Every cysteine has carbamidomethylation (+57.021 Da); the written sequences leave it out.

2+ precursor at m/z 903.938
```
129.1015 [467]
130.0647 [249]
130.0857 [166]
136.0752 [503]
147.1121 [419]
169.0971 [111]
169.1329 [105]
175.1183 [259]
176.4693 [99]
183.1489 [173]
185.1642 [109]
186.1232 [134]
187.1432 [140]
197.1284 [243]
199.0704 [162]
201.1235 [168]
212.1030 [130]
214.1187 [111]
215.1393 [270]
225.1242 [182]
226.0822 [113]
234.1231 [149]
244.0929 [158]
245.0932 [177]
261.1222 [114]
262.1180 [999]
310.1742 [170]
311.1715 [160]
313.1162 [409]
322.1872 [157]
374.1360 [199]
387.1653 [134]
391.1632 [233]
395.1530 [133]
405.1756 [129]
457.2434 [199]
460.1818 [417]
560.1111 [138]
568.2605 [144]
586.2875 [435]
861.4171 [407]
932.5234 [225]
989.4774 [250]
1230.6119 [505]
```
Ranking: {"FNESVLQQFQEFYK": 0.99}
Theoretical neutral mass: 1805.8625 Da | Share of listed intensity explained: 60% | Bond coverage: 9 of 13 | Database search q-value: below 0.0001 | Observed mass: 1805.861 Da
Peak annotations: y1-H2O (129.1015) | y1-NH3 (130.0857) | imm Y (136.0752) | y1 (147.1121) | int(NE-H2O) (226.0822) | a2 (234.1231) | int(NE) (244.0929) | b2-NH3 (245.0932) | b2 (262.1180) | y2 (310.1742) | b3-NH3 (374.1360) | int(FQE-H2O) (387.1653) | b3 (391.1632) | int(FQE) (405.1756) | y3 (457.2434) | b4-H2O (460.1818) | y4 (586.2875) | y6 (861.4171) | y7 (989.4774) | y9 (1230.6119)

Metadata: Sample source (organism): Glycine max. Recorded for this sample: material: leaf; setting: growth chamber, vermiculite; time: 28 days after planting. The protease used was trypsin. Measurements were performed with Q Exactive HF as the instrument.